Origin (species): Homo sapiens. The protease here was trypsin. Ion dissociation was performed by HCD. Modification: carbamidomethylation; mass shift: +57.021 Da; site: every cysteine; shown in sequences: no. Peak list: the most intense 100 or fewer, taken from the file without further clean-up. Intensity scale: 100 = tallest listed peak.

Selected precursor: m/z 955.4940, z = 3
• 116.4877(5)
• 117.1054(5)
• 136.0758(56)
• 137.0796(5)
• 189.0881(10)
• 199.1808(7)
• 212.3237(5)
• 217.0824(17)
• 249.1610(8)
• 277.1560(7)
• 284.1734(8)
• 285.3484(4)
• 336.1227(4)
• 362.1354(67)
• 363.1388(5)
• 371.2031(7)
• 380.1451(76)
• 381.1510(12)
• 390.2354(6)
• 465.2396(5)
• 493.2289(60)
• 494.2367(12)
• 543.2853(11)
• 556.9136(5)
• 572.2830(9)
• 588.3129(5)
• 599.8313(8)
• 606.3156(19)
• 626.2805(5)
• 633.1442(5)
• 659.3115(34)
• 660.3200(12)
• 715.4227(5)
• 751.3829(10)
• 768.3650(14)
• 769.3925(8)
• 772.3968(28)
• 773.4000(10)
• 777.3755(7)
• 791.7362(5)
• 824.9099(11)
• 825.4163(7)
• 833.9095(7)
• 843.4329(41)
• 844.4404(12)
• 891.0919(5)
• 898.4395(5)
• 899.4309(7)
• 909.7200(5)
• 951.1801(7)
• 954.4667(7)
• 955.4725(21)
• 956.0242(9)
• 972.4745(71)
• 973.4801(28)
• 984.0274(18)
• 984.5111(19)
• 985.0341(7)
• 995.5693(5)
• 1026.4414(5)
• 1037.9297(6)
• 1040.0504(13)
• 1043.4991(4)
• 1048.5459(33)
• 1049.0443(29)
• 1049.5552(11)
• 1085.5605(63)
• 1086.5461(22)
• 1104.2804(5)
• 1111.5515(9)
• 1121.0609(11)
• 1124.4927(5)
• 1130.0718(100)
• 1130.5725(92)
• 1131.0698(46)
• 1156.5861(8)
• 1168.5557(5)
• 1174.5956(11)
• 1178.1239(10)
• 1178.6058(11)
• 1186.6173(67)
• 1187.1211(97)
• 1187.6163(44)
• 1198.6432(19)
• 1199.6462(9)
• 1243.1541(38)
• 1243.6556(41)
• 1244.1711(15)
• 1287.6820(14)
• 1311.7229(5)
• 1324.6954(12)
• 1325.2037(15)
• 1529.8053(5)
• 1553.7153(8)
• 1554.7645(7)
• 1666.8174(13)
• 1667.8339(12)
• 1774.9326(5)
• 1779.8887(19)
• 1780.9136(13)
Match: DTYLLYEGRGPGGSSLLIEALSNSSHK [high]
Error: +8.7 ppm | Intensity explained: 83% | From protein: Translational activator of cytochrome c oxidase 1 (TACO1, Q9BSH4) | Location: 133-159 | Observed mass: 2863.460 Da | Stretches of unproven order: D1-T2, G8-R9, P11-S15, N23-S24, H26-K27
Annotated peaks:
- 136.0758: Imm-Y
- 137.0796: Imm-Y iso1
- 189.0881: a2+
- 217.0824: b2+
- 249.1610: internal-YL-CO
- 277.1560: internal-YL
- 284.1734: y2+
- 362.1354: b3-H2O+
- 363.1388: b3-H2O+ iso1
- 371.2031: y3+
- 380.1451: b3+
- 381.1510: b3+ iso1
- 493.2289: b4+
- 494.2367: b4+ iso1
- 543.2853: y10++
- 572.2830: y5+
- 588.3129: b5-H2O+
- 599.8313: y11++
- 606.3156: b5+
- 659.3115: y6+
- 660.3200: y6+ iso1
- 751.3829: b6-H2O+
- 768.3650: b15-H2O++
- 769.3925: b6+
- 772.3968: y7+
- 773.4000: y7+ iso1
- 777.3755: b15++
- 824.9099: b16-H2O++
- 825.4163: b16-H2O++ iso1
- 833.9095: b16++
- 843.4329: y8+
- 844.4404: y8+ iso1
- 898.4395: b7+
- 972.4745: y9+
- 973.4801: y9+ iso1
- 984.0274: y20++
- 1048.5459: y21++
- 1049.0443: y21++ iso1
- 1049.5552: y21++ iso2
- 1085.5605: y10+
- 1111.5515: b9+
- 1121.0609: y22-H2O++
- 1130.0718: y22++
- 1130.5725: y22++ iso1
- 1131.0698: y22++ iso2
- 1168.5557: b10+
- 1178.1239: y23-NH3++
- 1186.6173: y23++
- 1187.1211: y23++ iso1
- 1187.6163: y23++ iso2
- 1198.6432: y11+
- 1199.6462: y11+ iso1
- 1243.1541: y24++
- 1243.6556: y24++ iso1
- 1311.7229: y12+
- 1324.6954: y25++
- 1325.2037: y25++ iso1
- 1553.7153: b15+
- 1666.8174: b16+
- 1667.8339: b16+ iso1
- 1779.8887: b17+